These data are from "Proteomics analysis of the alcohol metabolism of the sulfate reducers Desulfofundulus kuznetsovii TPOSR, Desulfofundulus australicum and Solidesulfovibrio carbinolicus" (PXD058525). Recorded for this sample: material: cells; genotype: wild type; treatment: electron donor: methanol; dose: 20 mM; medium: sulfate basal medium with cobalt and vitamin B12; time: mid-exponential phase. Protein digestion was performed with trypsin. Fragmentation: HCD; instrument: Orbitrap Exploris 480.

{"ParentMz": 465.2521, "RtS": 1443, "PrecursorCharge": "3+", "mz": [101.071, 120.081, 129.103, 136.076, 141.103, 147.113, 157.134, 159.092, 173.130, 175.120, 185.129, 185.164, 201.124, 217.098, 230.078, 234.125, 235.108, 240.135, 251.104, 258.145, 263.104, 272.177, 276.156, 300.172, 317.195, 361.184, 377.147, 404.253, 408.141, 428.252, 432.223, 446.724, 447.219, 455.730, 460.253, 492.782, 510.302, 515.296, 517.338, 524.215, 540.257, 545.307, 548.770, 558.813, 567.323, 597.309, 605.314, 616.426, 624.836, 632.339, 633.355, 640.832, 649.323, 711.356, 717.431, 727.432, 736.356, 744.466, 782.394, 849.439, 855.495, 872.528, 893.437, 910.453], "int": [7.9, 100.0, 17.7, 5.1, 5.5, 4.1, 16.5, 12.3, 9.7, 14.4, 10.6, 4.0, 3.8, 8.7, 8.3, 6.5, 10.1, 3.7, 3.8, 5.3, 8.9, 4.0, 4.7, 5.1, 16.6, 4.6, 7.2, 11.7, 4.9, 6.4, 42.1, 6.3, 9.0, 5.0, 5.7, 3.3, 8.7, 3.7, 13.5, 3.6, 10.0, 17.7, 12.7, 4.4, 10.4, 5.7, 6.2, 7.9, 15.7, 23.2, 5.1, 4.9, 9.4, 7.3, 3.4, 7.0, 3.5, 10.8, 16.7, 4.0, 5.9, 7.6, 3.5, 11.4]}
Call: LALWQANHVADR
Posterior probability: 99%
Close rivals: none
Theoretical neutral mass: 1392.7262 Da; Mass error: +5.9 ppm; Intensity explained: 26%; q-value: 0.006; Protein: Porphobilinogen deaminase (hemC, A0A4P6HNC7); Location: 14-25
Marked peaks: 782.394 y7, 157.134 a2, 175.120 y1, 548.770 y9 2+, 159.092 immonium W, 910.453 y8, 185.129 b2, 540.257 y9-NH3 2+, 447.219 y8-NH3 2+, 101.071 immonium Q, 711.356 y6, 446.724 y8-H2O 2+, 605.314 y10 2+, 460.253 y4, 597.309 y5, 455.730 y8 2+, 640.832 y11 2+, 361.184 y3
Probable co-eluting peptide: FDNFQQVIKEK/3 at m/z 465.92, with 147.113 y1, 263.104 b2, 276.156 y2, 377.147 b3, 404.253 y3, 517.338 y4, 524.215 b4, 744.466 y6, 872.528 y7